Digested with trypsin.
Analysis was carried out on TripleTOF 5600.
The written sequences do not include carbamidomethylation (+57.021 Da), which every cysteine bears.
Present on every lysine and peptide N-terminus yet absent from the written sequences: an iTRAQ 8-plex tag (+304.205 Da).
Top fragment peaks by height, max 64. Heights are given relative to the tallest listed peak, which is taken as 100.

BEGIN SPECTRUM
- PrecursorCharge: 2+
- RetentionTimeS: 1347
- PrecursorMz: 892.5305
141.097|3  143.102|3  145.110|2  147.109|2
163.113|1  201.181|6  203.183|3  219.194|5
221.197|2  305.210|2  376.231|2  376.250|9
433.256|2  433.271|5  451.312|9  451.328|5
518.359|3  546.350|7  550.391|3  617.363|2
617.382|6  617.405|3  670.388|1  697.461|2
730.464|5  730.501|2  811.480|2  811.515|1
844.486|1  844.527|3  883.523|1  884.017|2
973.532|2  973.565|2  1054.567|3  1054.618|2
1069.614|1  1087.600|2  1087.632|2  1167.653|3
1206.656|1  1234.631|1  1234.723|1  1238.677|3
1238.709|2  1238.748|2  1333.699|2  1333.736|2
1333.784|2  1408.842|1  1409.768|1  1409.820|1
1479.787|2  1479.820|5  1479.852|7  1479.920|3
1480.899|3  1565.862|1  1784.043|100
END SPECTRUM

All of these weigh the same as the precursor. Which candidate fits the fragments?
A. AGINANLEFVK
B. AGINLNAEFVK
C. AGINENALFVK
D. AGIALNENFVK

Select D (AGIALNENFVK). Looking at matched b and y ions, we get 9 for A, 9 for B, 9 for C and 15 for D.

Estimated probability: 99%
Explained peaks:
- intact tag, 305.210
- b1, 376.250
- b2, 433.271
- y1, 451.312
- a3, 518.359
- b3, 546.350
- y2, 550.391
- b4, 617.382
- y3, 697.461
- b5, 730.464
- b6, 844.527
- precursor-H2O^2, 883.523
- precursor-NH3^2, 884.017
- b7, 973.565
- y6, 1054.567
- b8-H2O, 1069.614
- b8, 1087.600
- y7, 1167.653
- y8, 1238.709
- b10, 1333.736
- y9-H2O, 1333.784
- precursor, 1784.043